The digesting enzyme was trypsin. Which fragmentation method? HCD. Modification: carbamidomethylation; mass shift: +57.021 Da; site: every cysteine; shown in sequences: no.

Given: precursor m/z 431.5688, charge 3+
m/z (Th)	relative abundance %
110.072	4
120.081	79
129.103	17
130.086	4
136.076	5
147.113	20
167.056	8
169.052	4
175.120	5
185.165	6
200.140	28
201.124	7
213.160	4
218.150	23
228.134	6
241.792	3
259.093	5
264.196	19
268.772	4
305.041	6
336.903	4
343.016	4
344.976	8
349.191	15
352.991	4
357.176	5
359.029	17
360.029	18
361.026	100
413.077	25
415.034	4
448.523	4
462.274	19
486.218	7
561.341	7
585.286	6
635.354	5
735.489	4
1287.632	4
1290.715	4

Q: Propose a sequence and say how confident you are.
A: NIEEVFVLMAK (99%)

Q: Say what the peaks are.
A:
mz,ion
120.08,imm. F
129.10,y1-H2O
130.09,y1-NH3
147.11,y1
185.17,internal-VL-CO
200.14,a2
201.12,y2-NH3
213.16,internal-VL
218.15,y2
228.13,b2
259.09,internal-EE
349.19,y3
357.18,b3
462.27,y4
486.22,b4
561.34,y5
585.29,b5

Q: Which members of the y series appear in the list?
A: y1, y2, y3, y4 and y5.